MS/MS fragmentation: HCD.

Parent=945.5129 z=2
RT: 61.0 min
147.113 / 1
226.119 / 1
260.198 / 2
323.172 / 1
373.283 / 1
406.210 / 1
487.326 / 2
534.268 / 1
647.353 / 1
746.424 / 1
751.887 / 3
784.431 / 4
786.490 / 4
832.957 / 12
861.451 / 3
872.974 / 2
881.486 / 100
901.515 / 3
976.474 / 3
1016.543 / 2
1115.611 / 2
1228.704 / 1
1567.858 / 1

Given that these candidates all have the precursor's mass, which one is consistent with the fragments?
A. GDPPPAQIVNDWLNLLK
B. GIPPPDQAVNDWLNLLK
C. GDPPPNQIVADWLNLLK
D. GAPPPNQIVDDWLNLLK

Choice D, GAPPPNQIVDDWLNLLK.

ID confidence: confident
Marked peaks:
147.113	y1
226.119	b3
260.198	y2
323.172	b4
373.283	y3
406.210	int(PPPN)
487.326	y4
534.268	b6
647.353	int(PPPNQI)
784.431	y13++
786.490	y6
832.957	y14++
872.974	y15-NH3++
881.486	y15++
901.515	y7
1016.543	y8
1115.611	y9
1228.704	y10
1567.858	y13